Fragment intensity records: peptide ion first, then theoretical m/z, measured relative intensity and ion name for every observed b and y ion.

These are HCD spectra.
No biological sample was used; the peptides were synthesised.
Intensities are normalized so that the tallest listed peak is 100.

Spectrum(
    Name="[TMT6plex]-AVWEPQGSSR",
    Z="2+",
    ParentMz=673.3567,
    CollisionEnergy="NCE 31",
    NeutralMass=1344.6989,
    peak_mz=np.array([175.119, 301.207, 400.276, 586.355, 631.316, 715.398, 760.358, 940.509, 946.438, 997.530, 1045.506, 1171.594]),
    ab=np.array([81, 35, 37, 25, 95, 100, 14, 12, 40, 6, 32, 24]),
    ann=["y1", "b1", "b2", "b3", "y6", "b4", "y7", "b6", "y8", "b7", "y9", "b9"]
)

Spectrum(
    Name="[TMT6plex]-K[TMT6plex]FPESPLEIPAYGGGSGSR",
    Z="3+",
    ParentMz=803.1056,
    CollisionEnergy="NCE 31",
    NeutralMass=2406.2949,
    peak_mz=np.array([175.119, 294.218, 367.752, 454.715, 480.800, 511.257, 520.247, 524.316, 572.842, 577.269, 587.428, 629.384, 693.905, 734.497, 740.332, 750.447, 798.974, 811.369, 834.492, 908.422, 960.592, 1021.506, 1047.624, 1150.549, 1263.633, 1360.686, 1386.803, 1447.718, 1499.887, 1673.813]),
    ab=np.array([2, 2, 8, 22, 18, 2, 3, 21, 3, 11, 5, 20, 100, 5, 11, 52, 1, 8, 3, 91, 4, 10, 6, 6, 2, 4, 6, 3, 5, 1]),
    ann=["y1", "b1^2+", "b2^2+", "y10^2+", "b4^2+", "y11^2+", "y6", "b5^2+", "b6^2+", "y7", "b1", "b7^2+", "b8^2+", "b2", "y8", "b9^2+", "b10^2+", "y9", "b11^2+", "y10", "b4", "y11", "b5", "y12", "y13", "y14", "b8", "y15", "b9", "y17"]
)

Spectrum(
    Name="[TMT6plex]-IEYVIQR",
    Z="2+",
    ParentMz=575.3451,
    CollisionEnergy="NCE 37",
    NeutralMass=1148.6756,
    peak_mz=np.array([175.119, 303.178, 343.254, 416.262, 472.297, 515.330, 635.360, 678.393, 734.429, 807.436, 847.513, 975.571]),
    ab=np.array([53, 7, 18, 5, 39, 6, 84, 28, 100, 34, 34, 17]),
    ann=["y1", "y2", "b1", "y3", "b2", "y4", "b3", "y5", "b4", "y6", "b5", "b6"]
)

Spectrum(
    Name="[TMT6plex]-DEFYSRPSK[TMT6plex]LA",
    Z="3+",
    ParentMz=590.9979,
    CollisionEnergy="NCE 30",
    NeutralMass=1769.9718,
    peak_mz=np.array([203.139, 345.197, 372.744, 450.795, 474.240, 494.311, 514.256, 560.397, 575.843, 606.298, 621.308, 647.429, 649.377, 713.898, 744.482, 784.371, 871.404]),
    ab=np.array([3, 27, 33, 3, 28, 8, 100, 8, 8, 2, 37, 9, 42, 38, 70, 20, 6]),
    ann=["y2", "b1", "y5^2+", "y6^2+", "b2", "y7^2+", "b6^2+", "y3", "y8^2+", "b8^2+", "b3", "y4", "y9^2+", "y10^2+", "y5", "b4", "b5"]
)

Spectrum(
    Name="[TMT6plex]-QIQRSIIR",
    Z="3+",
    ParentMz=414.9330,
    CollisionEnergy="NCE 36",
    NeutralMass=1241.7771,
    peak_mz=np.array([175.119, 288.203, 358.229, 378.240, 386.743, 401.287, 421.756, 443.285, 471.313, 478.298, 488.319, 534.840, 599.371]),
    ab=np.array([100, 11, 34, 9, 4, 8, 14, 2, 17, 14, 21, 9, 5]),
    ann=["y1", "y2", "b1", "b4^2+", "y6^2+", "y3", "b5^2+", "y7^2+", "b2", "b6^2+", "y4", "b7^2+", "b3"]
)

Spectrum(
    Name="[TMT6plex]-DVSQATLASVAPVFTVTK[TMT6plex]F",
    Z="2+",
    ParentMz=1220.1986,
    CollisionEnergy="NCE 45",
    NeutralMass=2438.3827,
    peak_mz=np.array([345.197, 444.266, 523.344, 531.298, 624.392, 659.356, 723.460, 730.393, 824.508, 831.441, 944.525, 971.576, 1015.562, 1102.594, 1167.698, 1272.700]),
    ab=np.array([100, 39, 17, 37, 21, 55, 9, 50, 10, 38, 20, 8, 19, 18, 5, 5]),
    ann=["b1", "b2", "y2", "b3", "y3", "b4", "y4", "b5", "y5", "b6", "b7", "y6", "b8", "b9", "y8", "b11"]
)

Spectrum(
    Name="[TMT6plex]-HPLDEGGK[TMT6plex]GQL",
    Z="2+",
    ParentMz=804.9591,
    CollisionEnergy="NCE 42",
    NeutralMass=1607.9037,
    peak_mz=np.array([367.229, 464.282, 577.366, 621.848, 646.872, 674.440, 675.383, 692.393, 731.461, 739.412, 788.483, 821.435, 917.525, 935.478, 1032.552, 1145.636, 1242.689]),
    ab=np.array([100, 4, 5, 1, 2, 7, 4, 16, 8, 1, 19, 3, 19, 2, 13, 6, 36]),
    ann=["b1", "b2", "b3", "y10^2+", "b8^2+", "y4", "b9^2+", "b4", "y5", "b10^2+", "y6", "b5", "y7", "b7", "y8", "y9", "y10"]
)

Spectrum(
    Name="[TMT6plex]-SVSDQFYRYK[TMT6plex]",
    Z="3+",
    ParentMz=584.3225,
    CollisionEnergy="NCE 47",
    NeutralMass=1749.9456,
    peak_mz=np.array([317.202, 348.224, 376.276, 416.271, 429.755, 503.303, 539.339, 567.319, 606.814, 618.330, 668.348, 695.440, 717.883, 746.388, 893.457, 1005.572, 1056.520, 1133.630]),
    ab=np.array([66, 3, 58, 39, 3, 26, 51, 15, 2, 100, 3, 1, 2, 32, 7, 2, 3, 2]),
    ann=["b1", "y3^2+", "y1", "b2", "y4^2+", "b3", "y2", "y6^2+", "b8^2+", "b4", "y8^2+", "y3", "y9^2+", "b5", "b6", "y5", "b7", "y6"]
)

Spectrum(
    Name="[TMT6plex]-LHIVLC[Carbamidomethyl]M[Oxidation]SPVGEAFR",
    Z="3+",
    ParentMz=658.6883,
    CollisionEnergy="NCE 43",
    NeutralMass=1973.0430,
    peak_mz=np.array([175.119, 240.660, 297.202, 322.187, 343.254, 346.736, 388.208, 393.224, 403.279, 480.313, 483.294, 522.267, 579.289, 593.397, 678.357, 692.466, 775.410, 805.550, 862.442]),
    ab=np.array([20, 17, 30, 4, 36, 21, 2, 12, 5, 100, 1, 2, 14, 29, 6, 14, 16, 4, 8]),
    ann=["y1", "b2^2+", "b3^2+", "y2", "b1", "b4^2+", "y7^2+", "y3", "b5^2+", "b2", "b6^2+", "y4", "y5", "b3", "y6", "b4", "y7", "b5", "y8"]
)